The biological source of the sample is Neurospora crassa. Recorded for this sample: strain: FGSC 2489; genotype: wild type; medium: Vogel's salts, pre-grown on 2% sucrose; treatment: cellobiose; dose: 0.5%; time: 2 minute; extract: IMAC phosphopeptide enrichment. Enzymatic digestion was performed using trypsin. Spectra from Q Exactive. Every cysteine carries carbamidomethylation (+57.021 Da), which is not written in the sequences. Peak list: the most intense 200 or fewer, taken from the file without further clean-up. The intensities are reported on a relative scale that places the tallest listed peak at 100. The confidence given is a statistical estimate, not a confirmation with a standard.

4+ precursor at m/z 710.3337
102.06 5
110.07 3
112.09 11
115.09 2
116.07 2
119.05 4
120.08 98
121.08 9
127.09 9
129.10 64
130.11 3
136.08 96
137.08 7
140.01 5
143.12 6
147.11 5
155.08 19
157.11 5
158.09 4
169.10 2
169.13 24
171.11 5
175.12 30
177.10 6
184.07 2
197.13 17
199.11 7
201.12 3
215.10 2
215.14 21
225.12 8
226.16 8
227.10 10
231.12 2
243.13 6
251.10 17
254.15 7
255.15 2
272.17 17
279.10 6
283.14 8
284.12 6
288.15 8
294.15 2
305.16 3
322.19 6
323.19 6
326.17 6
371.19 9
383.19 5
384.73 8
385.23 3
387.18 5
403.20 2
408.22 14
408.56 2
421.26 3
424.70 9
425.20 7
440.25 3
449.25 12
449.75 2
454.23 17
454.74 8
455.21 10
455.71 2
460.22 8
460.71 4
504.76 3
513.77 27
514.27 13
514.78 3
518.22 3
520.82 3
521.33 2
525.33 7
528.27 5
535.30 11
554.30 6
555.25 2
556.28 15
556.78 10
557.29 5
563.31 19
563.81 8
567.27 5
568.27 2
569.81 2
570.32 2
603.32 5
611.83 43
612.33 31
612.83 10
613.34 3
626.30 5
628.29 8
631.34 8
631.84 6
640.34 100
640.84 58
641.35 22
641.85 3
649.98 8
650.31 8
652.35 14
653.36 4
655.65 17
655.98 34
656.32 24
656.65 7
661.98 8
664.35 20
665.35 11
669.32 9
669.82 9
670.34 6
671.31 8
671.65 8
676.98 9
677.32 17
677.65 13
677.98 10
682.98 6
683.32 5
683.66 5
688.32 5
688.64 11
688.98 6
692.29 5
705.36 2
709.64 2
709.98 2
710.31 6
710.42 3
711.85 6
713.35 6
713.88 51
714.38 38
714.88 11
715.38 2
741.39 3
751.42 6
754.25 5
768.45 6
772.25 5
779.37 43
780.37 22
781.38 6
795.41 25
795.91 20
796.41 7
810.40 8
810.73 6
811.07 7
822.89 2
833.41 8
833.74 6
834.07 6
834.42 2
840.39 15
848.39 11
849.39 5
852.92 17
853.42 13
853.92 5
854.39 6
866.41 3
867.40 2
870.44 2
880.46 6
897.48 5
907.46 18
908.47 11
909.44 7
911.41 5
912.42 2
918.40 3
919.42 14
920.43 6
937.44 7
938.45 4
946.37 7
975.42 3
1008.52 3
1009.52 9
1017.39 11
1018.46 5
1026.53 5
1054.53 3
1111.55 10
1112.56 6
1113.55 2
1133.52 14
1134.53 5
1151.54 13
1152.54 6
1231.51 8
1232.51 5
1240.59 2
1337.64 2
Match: ELS[Phospho]PERGDAVDYFGPVEEVGSPRPR
Certainty: secure
PTMs: phosphorylation on S3; Formula: C120H185N34O44P; Share of listed intensity explained: 57%; Cleavages seen: 14 of 24; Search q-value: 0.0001; From protein: Development and carotenogenesis control-1 protein (dcc-1, Q7SFA8); Protein's organism: Neurospora crassa; Precursor neutral mass: 2837.306 Da; Order not shown by the fragments: E1-L2, P4-V10, V19-S21, P22-R23
Matched peaks: 102.06 = a1, 112.09 = imm(R-NH3), 120.08 = imm(F), 121.08 = imm(F) isotope, 127.09 = GP-CO internal, 136.08 = imm(Y), 137.08 = imm(Y) isotope, 143.12 = AV-CO internal, 155.08 = GP internal, 157.11 = y1-H2O, 158.09 = y1-NH3, 169.13 = PV-CO internal, 171.11 = AV internal, 175.12 = y1, 197.13 = PV internal, 199.11 = PE-CO internal, 215.10 = VD internal, 215.14 = a2, 225.12 = b2-H2O, 227.10 = PE internal, 243.13 = b2, 251.10 = DY-CO internal, 254.15 = GPV internal, 255.15 = y2-NH3, 272.17 = y2, 279.10 = DY internal, 326.17 = PVE internal, 383.19 = GPVE internal, 384.73 = y7 2+, 385.23 = y7 2+ isotope, 408.22 = y11 3+, 408.56 = y11 3+ isotope, 440.25 = y8-H2O 2+, 449.25 = y8 2+, 449.75 = y8 2+ isotope, 504.76 = y9-H2O 2+, 513.77 = y9 2+, 514.27 = y9 2+ isotope, 514.78 = y9 2+ 2nd isotope, 525.33 = y4, 554.30 = y10-H2O 2+, 555.25 = PERGD internal, 563.31 = y10 2+, 563.81 = y10 2+ isotope, 603.32 = y11-NH3 2+, 611.83 = y11 2+, 612.33 = y11 2+ isotope, 612.83 = y11 2+ 2nd isotope, 631.34 = y12-H2O 2+, 631.84 = y12-H2O 2+ isotope, 640.34 = y12 2+, 640.84 = y12 2+ isotope, 641.35 = y12 2+ 2nd isotope, 641.85 = y12 2+ 3rd isotope, 652.35 = y6-NH3, 653.36 = y6-NH3 isotope, 705.36 = y13-NH3 2+, 713.88 = y13 2+, 714.38 = y13 2+ isotope, 714.88 = y13 2+ 2nd isotope, 715.38 = y13 2+ 3rd isotope, 751.42 = y7-NH3, 768.45 = y7, 795.41 = y14 2+, 795.91 = y14 2+ isotope, 796.41 = y14 2+ 2nd isotope, 810.40 = y22 3+, 810.73 = y22 3+ isotope, 811.07 = y22 3+ 2nd isotope, 852.92 = y15 2+, 853.42 = y15 2+ isotope, 853.92 = y15 2+ 2nd isotope, 866.41 = b8-H3PO4, 880.46 = y8-NH3, 897.48 = y8, 937.44 = b9-H3PO4, 946.37 = b8-H2O, 1008.52 = y9-H2O, 1026.53 = y9, 1151.54 = b11-H3PO4, 1152.54 = b11-H3PO4 isotope, 1231.51 = b11-H2O, 1232.51 = b11-H2O isotope